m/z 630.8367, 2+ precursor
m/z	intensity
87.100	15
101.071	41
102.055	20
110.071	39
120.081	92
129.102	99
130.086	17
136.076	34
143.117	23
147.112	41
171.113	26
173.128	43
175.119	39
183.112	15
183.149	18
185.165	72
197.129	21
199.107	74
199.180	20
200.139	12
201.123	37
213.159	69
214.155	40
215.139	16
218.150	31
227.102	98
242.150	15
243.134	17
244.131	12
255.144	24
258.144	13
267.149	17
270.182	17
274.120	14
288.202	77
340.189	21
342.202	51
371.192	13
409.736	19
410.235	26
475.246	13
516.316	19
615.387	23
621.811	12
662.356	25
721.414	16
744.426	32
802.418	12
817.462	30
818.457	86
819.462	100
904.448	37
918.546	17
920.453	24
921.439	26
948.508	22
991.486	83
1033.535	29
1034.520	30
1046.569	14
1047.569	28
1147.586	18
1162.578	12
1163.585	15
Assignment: LGVSC(+57.02)EVIDLR [0.99]
Mods: carbamidomethylation on C5; Mass error: +3.5 ppm; Share of listed intensity explained: 20%; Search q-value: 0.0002; Protein: 2-oxoisovalerate dehydrogenase subunit beta, mitochondrial (BCKDHB, P21953); Protein positions: 295-305; Neutral mass: 1259.659 Da; Residues the ladder does not order: I8-D9
Ion assignments: 175.119: y1; 288.202: y2; 516.316: y4; 615.387: y5; 744.426: y6; 904.448: y7; 991.486: y8; 1147.586: y10; 171.113: b2; 270.182: b3; 143.117: a2; 102.055: imm. E

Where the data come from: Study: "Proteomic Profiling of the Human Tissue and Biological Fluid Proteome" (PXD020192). Sample from Homo sapiens. Recorded for this sample: material: frontal cortex; clinical group: normal. Digestion of the proteins employed trypsin. Note that the data were acquired on Q Exactive HF with HCD fragmentation.